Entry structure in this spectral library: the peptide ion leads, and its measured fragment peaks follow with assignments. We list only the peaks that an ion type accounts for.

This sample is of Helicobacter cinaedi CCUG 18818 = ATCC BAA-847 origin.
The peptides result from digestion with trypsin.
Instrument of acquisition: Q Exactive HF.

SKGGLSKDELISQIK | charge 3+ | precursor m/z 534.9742
101.071;4% <imm. Q>
102.055;1% <imm. E>
129.102;100% <y1-H2O>
130.087;9% <y1-NH3>
147.113;11% <y1>
198.124;6% <b2-H2O>
199.108;3% <b2-NH3>
216.135;16% <b2>
228.134;3% <internal-GGL>
240.134;1% <internal-GLS-H2O>
242.187;1% <y2-H2O>
258.143;2% <internal-GLS>
260.197;8% <y2>
311.172;2% <internal-ISQ-H2O>
313.150;1% <b4-NH3>
315.166;3% <internal-GGLS>
329.182;4% <internal-ISQ>
331.162;1% <internal-SKD>
358.161;3% <internal-DEL>
370.245;1% <y3-H2O>
371.230;2% <y3-NH3>
387.211;1% <b8 2+>
388.255;2% <y3>
415.267;1% <a5>
425.253;2% <b5-H2O>
442.264;2% <internal-LISQ>
443.262;4% <b5>
458.263;1% <y4-NH3>
471.249;2% <internal-DELI>
475.288;18% <y4>
486.259;1% <internal-KDEL>
508.278;1% <b10 2+>
530.293;1% <b6>
537.318;2% <y9 2+>
580.832;3% <y10 2+>
588.373;12% <y5>
658.383;1% <b7>
665.883;1% <y12 2+>
685.395;2% <y13-H2O 2+>
685.894;2% <y13-H2O 2+ M+1>
694.394;15% <y13 2+>
701.456;7% <y6>
773.417;2% <b8>
812.490;1% <y7-H2O>
830.502;5% <y7>
902.466;2% <b9>
928.502;1% <y8-NH3>
945.527;11% <y8>
1015.543;3% <b10>
1073.621;3% <y9>
1160.655;3% <y10>
Estimated confidence: 99%